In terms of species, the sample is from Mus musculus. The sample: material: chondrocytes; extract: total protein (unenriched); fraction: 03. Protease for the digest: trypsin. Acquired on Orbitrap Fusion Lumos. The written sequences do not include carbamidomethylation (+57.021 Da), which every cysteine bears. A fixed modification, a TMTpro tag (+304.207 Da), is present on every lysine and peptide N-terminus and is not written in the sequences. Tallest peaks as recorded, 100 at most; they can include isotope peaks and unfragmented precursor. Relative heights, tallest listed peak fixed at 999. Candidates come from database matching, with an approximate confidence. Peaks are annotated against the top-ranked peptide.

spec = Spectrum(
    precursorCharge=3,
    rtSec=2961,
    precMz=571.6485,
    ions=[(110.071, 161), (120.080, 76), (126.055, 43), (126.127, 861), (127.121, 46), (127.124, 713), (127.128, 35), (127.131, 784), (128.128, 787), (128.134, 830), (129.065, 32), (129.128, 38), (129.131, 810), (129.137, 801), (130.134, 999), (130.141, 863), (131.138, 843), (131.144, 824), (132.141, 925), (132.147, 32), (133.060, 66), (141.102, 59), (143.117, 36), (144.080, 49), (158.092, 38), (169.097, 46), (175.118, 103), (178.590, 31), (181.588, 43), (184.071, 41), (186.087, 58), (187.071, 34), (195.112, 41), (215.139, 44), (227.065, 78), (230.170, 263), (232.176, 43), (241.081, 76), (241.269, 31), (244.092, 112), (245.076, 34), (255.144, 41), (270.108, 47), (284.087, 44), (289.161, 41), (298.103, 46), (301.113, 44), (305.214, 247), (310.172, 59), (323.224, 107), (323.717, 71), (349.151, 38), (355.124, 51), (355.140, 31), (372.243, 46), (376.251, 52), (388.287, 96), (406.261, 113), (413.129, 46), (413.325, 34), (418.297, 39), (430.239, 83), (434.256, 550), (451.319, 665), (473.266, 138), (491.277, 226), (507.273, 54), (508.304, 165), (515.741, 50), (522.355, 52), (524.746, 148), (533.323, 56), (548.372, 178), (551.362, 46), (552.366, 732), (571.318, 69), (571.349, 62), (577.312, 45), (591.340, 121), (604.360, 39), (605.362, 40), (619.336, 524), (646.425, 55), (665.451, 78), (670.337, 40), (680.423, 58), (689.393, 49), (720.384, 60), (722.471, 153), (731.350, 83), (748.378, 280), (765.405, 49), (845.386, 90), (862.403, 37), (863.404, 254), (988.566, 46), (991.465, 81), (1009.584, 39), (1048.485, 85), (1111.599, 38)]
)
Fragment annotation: 451.319 is y1, 552.366 is y2, 665.451 is y3, 722.471 is y4, 434.256 is b1, 491.277 is b2, 619.336 is b3, 748.378 is b4, 863.404 is b5, 991.465 is b6, 1048.485 is b7, 473.266 is b2-H2O, 731.350 is b4-NH3, 406.261 is a1, 591.340 is a3, 720.384 is a4, 158.092 is int(GQ-CO), 186.087 is int(GQ), 215.139 is int(LT), 227.065 is int(ED-H2O), 244.092 is int(DQ), 245.076 is int(ED), 301.113 is int(DQG), 305.214 is cleaved tag, 126.127 is reporter, 127.121 is reporter, 127.124 is reporter, 127.128 is reporter, 127.131 is reporter, 128.128 is reporter, 128.134 is reporter, 129.128 is reporter, 129.131 is reporter, 129.137 is reporter, 130.134 is reporter, 130.141 is reporter, 131.138 is reporter, 131.144 is reporter, 132.141 is reporter, 132.147 is reporter
Shortlist:
1. EGQEDQGLTK [0.99]
Mods: only the fixed ones; Molecular formula: C60[13C]14H123N15[15N]4O26; Share of listed intensity explained: 80%; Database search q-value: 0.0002; Stretches of unproven order: none